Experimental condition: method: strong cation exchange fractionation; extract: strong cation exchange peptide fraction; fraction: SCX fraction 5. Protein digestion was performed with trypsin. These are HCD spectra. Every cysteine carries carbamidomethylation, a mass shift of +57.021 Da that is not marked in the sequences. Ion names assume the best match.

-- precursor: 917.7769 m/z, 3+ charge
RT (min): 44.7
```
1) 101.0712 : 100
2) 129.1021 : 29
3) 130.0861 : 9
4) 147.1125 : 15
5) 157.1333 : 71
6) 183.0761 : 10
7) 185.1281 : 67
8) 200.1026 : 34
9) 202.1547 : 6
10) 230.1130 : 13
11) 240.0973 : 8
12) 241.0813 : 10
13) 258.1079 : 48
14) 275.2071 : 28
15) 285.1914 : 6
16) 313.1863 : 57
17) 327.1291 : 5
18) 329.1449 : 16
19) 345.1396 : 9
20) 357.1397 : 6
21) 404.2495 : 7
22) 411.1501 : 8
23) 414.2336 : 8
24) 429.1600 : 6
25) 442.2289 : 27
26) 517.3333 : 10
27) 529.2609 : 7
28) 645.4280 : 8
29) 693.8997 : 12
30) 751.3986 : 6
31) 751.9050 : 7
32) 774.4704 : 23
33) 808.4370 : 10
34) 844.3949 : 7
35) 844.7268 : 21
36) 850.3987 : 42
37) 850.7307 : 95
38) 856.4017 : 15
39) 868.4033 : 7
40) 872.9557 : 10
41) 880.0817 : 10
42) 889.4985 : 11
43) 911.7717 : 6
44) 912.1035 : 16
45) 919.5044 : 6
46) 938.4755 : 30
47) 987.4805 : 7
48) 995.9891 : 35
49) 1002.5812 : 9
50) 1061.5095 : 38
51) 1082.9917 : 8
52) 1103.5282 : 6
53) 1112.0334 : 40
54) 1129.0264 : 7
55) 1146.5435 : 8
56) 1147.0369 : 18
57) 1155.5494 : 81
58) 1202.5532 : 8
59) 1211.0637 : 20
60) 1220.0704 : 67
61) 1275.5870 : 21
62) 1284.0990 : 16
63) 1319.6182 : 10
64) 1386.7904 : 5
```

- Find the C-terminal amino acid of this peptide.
  K, lysine.

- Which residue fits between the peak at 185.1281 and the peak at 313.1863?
  The step is 128.0582; glutamine (Q) has residue mass 128.0586 and matches it.

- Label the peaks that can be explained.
  imm. Q 101.0712; y19^2 1155.5494; a2 157.1333; b2 185.1281; y20^2 1220.0704; b3 313.1863; int QE 258.1079; y18^2 1112.0334; y17^2 1061.5095; y16^2 995.9891; int AQ 200.1026; y15^2 938.4755; y1-H2O 129.1021; y2 275.2071; b4 442.2289; y6 774.4704; y21-NH3^2 1275.5870; y20-H2O^2 1211.0637; y19-NH3^2 1147.0369; int AQE 329.1449; parent-NH3^3 912.1035; y21^2 1284.0990; y1 147.1125; y21^3 856.4017; int QE-CO 230.1130; y11^2 693.8997; y7 889.4985; y13^2 808.4370; y22^2 1319.6182; y14^2 872.9557; y22^3 880.0817; y4 517.3333; y1-NH3 130.0861; y8 1002.5812; int QES 345.1396; int QE-H2O 240.0973; y19-H2O^2 1146.5435; y5 645.4280; a4 414.2336; y16-NH3^2 987.4805; b5 529.2609; y3 404.2495; y18-NH3^2 1103.5282; a3 285.1914; parent-H2O^3 911.7717; int QES-H2O 327.1291; y11 1386.7904

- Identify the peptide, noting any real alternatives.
  #1 LAQESTMDMENDKQQLDEKLEKK (high, 99%)